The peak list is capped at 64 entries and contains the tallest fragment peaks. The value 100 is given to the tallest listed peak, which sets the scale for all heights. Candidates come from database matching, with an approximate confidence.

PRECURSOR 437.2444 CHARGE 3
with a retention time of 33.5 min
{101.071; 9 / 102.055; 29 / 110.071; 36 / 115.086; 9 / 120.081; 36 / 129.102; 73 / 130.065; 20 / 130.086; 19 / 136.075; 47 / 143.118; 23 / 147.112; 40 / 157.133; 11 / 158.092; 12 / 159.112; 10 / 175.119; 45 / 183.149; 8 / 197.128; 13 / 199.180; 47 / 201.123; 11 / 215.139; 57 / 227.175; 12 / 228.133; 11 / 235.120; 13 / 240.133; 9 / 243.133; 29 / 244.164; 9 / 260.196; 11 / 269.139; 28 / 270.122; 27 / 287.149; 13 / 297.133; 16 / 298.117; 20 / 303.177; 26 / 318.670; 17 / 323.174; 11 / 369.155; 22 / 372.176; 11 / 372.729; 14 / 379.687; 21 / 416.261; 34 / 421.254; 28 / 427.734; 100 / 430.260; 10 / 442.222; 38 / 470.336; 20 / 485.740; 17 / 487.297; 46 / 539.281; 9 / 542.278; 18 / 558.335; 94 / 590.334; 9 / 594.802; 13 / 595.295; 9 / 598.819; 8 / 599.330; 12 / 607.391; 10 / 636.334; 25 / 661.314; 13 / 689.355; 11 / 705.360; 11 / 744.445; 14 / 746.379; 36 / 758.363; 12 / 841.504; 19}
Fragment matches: 175.12 y1 +R, 689.36 y6, 746.38 y7 +G, 442.22 y8(2+) +H, 485.74 y9(2+) +S, 542.28 y10(2+) +L, 598.82 y11(2+) +L, 227.18 b2 +LL, 158.09 y1-17, 199.18 a2, 102.06 imm. E, 110.07 imm. H
Hits:
#1 LLLSHGAEINSR, firm, 99%
Modifications: none
Precursor mass error: -2.8 ppm
Backbone bonds with an ion: 7 of 11
Precursor neutral mass: 1308.711 Da
Probable second peptide in the scan: LEINPHHPLIK (3+), giving 147.11 y1, 243.13 b2, 260.20 y2, 470.34 y4, 607.39 y5, 744.45 y6, 841.50 y7

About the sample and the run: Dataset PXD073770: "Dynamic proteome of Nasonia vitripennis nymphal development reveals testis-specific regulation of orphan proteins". The sample was sourced from Nasonia vitripennis. Enzymatic digestion was performed using trypsin. The experiment used Q Exactive HF as its mass spectrometer.